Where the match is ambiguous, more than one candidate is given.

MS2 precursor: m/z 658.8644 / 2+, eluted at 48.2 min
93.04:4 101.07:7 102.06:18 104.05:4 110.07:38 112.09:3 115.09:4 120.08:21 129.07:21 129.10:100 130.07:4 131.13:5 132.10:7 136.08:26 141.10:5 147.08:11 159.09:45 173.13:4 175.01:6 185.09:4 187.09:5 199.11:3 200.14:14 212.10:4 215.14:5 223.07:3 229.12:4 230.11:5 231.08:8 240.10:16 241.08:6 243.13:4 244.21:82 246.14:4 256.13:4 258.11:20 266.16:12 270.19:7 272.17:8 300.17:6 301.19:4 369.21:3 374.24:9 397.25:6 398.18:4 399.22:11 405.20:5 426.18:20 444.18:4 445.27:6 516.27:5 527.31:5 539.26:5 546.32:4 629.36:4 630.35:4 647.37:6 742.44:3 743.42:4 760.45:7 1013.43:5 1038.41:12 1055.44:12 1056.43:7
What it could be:
1) EQWLLTTAKNL [firm]
Modified residues: none
Calculated mass: 1315.7136 Da
Error: +0.5 ppm
Explained intensity: 30%
Bonds covered: 9 of 10
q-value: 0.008
Residues whose order the peaks leave open: E1-Q2
Peak labels: 159.09 immonium W | 258.11 b2 | 426.18 b3-H2O | 102.06 a1 | 240.10 b2-H2O | 374.24 y3 | 132.10 y1 | 760.45 y7 | 101.07 immonium Q | 445.27 y4 | 647.37 y6 | 241.08 b2-NH3 | 230.11 a2 | 539.26 b4-H2O | 630.35 y6-NH3 | 444.18 b3 | 301.19 TAK internal | 229.12 y2-NH3 | 546.32 y5 | 629.36 y6-H2O | 743.42 y7-NH3 | 246.14 y2 | 742.44 y7-H2O

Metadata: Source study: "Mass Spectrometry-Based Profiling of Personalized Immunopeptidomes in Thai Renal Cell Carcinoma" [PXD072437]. The sample was prepared from Homo sapiens. Recorded for this sample: material: kidney tumour tissue; clinical group: renal cell carcinoma; extract: HLA class I immunopeptides (W6/32 immunoprecipitation); fraction: 7. The peptides went into the measurement without being digested by a protease. Acquisition was done on Q Exactive HF.